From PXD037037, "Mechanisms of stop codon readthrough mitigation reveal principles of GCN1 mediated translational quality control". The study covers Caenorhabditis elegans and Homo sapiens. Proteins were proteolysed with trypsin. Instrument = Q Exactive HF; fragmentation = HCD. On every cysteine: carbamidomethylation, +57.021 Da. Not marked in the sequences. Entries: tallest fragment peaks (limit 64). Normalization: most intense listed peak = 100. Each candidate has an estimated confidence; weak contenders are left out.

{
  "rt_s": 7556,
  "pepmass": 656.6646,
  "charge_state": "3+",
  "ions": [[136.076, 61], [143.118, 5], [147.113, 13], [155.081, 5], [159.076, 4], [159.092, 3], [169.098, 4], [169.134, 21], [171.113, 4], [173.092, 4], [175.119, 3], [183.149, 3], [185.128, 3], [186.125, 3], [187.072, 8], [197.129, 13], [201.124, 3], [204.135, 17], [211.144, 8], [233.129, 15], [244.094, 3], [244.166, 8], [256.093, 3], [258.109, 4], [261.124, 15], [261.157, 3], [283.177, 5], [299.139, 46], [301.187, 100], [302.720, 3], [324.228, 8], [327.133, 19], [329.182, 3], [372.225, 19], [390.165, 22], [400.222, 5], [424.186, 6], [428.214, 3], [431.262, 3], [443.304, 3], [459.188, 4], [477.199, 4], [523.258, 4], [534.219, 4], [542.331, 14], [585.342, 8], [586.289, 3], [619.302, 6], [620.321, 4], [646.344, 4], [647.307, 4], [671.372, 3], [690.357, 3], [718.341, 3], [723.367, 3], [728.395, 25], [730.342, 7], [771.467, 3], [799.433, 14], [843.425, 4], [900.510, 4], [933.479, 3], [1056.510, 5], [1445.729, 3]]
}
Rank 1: YYPVPYESGLAGEGLAPGK
Confidence: 99%
Mods: none; Calculated monoisotopic mass: 1966.9676 Da; Cleavages seen: 11 of 18; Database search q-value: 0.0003; Taxon: Caenorhabditis elegans; Measured neutral mass: 1966.972 Da
Interpreted peaks: 147.113: y1, 204.135: y2, 301.187: y3, 372.225: y4, 542.331: y6, 671.372: y7, 728.395: y8, 799.433: y9, 400.222: y9^2, 1445.729: y15, 723.367: y15^2, 327.133: b2, 424.186: b3, 523.258: b4, 186.125: y2-18, 283.177: y3-18, 299.139: a2, 143.118: int. GL-28, 155.081: int. PG, 159.076: int. GE-28, 169.098: int. AP, 169.134: int. PV-28, 171.113: int. GL, 185.128: int. LA, 187.072: int. GE, 197.129: int. PV, 233.129: int. YP-28, 244.094: int. GEG, 258.109: int. AGE, 261.124: int. YP, 329.182: int. SGLA, 390.165: int. PYE, 477.199: int. PYES, 534.219: int. PYESG, 586.289: int. PVPYE, 647.307: int. PYESGL, 136.076: Y immonium